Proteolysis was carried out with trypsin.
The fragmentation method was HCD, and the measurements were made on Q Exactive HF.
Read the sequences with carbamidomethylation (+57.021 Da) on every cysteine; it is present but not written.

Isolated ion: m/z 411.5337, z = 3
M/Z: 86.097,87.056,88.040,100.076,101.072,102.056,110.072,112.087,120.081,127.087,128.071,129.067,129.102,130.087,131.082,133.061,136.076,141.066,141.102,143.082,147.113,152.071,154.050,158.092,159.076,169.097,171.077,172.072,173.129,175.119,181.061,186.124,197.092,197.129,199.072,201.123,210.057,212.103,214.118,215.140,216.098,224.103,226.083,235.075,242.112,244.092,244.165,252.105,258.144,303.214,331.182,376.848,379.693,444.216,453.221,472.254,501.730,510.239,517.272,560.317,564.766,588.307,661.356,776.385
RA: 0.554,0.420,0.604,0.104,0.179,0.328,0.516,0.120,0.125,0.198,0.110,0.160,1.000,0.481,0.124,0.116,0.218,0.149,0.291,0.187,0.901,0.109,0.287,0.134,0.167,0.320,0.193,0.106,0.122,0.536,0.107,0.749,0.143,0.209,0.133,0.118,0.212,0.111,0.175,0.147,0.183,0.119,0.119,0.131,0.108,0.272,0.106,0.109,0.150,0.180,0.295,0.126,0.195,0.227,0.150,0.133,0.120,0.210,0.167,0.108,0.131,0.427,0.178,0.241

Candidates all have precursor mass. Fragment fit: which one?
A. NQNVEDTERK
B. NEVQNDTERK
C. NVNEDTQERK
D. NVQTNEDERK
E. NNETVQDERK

C
Counting the matched b and y ions gives 2 for A, 3 for B, 9 for C, 4 for D and 2 for E.

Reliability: 99%
Interpreted peaks:
a1: 87.06
Imm-D: 88.04
Imm-Q: 101.07
Imm-E: 102.06
Imm-R-NH3: 112.09
y1-H2O: 129.10
y1-NH3: 130.09
y1: 147.11
a2: 186.12
b2-NH3: 197.09
b2: 214.12
y2: 303.21
y5²⁺: 331.18
y6-H2O²⁺: 379.69
y7-H2O²⁺: 444.22
y7²⁺: 453.22
y8-NH3²⁺: 501.73
y8²⁺: 510.24
y4: 560.32
y5: 661.36
y6: 776.39